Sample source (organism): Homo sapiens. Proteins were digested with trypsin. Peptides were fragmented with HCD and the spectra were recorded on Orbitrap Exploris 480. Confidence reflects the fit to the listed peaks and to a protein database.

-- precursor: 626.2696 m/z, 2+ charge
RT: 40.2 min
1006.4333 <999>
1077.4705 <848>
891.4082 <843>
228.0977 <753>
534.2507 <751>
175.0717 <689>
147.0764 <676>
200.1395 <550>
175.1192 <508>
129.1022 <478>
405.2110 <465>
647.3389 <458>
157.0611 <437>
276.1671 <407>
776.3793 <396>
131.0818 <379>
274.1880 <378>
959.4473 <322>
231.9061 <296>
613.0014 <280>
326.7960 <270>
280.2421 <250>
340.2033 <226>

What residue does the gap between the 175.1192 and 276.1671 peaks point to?
Gap of 101.0479 observed, consistent with residue mass 101.0477 for threonine (T).

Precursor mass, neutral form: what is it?
It is 1250.525 Da, since (m/z − 1.00728) × 2 gives that value.

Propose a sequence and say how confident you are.
- SSADDEIEETR (confidence 99%)

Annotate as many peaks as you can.
mz,ion
147.0764,a2
157.0611,b2-H2O
175.0717,b2
175.1192,y1
228.0977,b3-H2O
276.1671,y2
405.2110,y3
534.2507,y4
647.3389,y5
776.3793,y6
891.4082,y7
1006.4333,y8
1077.4705,y9

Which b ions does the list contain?
b2.